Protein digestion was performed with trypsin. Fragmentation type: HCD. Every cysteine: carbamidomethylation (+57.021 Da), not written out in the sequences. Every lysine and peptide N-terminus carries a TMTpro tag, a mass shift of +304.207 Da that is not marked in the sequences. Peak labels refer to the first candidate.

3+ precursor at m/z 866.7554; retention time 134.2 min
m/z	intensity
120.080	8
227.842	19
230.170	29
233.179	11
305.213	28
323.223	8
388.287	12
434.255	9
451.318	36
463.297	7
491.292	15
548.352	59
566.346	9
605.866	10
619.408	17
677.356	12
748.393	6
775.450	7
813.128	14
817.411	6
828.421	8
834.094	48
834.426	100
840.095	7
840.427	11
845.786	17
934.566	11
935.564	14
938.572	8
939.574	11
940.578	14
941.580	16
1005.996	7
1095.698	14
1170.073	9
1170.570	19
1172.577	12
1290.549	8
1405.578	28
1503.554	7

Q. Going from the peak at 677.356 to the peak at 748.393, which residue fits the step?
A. With a residue mass of 71.037, alanine (A) matches the gap of 71.037.

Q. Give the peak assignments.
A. 451.318 (y1 +K) | 566.346 (y2 +D) | 1095.698 (y4 +PK) | 548.352 (y4++) | 605.866 (y5++ +D) | 491.292 (b1 +W) | 677.356 (b3 +GE) | 748.393 (b4 +A) | 1503.554 (b10) | 817.411 (b5-H3PO4) | 1290.549 (b9-H3PO4) | 1405.578 (b10-H3PO4) | 463.297 (a1) | 834.094 (precursor-H3PO4+++) | 305.213 (tag ion) | 834.426 (precursor-H3PO4+++ 13C)

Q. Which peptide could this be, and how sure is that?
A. WGEAS[Phospho]NDEDDPKDK
Assignment confidence: 99%

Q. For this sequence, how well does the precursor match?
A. Taking 866.7562 as the calculated m/z, the error equals -0.9 ppm.

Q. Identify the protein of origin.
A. snRNA-activating protein complex subunit 4 (SNAPC4, Q5SXM2), residues 64 to 77.

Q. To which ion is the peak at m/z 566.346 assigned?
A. Assignment for m/z 566.346: y2, i.e. the last 2 residues (DK), charge 1+.